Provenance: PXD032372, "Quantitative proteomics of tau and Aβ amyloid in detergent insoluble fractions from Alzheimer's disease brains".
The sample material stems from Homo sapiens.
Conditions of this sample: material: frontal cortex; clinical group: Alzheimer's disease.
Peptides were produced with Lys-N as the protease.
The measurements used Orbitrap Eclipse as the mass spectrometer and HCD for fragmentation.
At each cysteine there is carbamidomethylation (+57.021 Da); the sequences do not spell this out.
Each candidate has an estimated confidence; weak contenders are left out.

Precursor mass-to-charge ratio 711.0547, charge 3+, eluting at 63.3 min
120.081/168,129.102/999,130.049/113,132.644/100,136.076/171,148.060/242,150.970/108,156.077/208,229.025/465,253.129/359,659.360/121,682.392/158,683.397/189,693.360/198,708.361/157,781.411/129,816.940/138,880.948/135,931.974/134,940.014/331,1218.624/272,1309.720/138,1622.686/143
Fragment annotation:
y1 +H 156.077
y2 +P 253.129
y10 1218.624
y14++ 781.411
y15++ +A 816.940
b17++ 940.014
Possible peptides:
1. KELQAAGKSPEDLERLLPH, high
Molecular formula: C93H155N27O30
Monoisotopic mass: 2130.1433 Da
Cleavages seen: 5 of 18
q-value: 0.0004
Neutral mass: 2130.142 Da